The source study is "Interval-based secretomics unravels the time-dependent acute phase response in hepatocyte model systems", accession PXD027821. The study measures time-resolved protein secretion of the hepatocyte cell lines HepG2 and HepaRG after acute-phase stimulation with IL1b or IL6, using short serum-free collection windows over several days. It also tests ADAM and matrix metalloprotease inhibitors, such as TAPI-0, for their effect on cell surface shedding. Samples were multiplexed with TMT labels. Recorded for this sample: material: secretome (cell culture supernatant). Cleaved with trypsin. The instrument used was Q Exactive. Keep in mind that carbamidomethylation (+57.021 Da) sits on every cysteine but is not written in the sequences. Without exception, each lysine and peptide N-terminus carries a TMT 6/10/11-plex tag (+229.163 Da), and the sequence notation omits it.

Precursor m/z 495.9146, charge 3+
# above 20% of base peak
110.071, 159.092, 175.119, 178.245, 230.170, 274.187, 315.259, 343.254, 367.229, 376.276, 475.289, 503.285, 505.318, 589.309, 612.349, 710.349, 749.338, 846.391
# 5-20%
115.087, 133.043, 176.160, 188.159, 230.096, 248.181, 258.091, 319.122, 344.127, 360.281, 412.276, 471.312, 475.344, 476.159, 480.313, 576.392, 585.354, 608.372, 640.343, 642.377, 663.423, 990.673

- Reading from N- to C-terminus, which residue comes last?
  Arginine, R.

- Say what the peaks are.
  imm(H) at 110.07 | imm(C(cam)) at 133.04 | imm(W) at 159.09 | y1 at 175.12 | internal-PC-CO at 230.10 | whole tag at 230.17 | internal-PC at 258.09 | y2 at 274.19 | a1 at 315.26 | b1 at 343.25 | a2 at 475.29 | internal-CWE at 476.16 | b2 at 503.29 | y4 at 589.31 | a3 at 612.35 | b3 at 640.34 | y5 at 749.34 | y6 at 846.39

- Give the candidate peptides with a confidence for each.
  LCHPCWEVR [almost certain, 99%]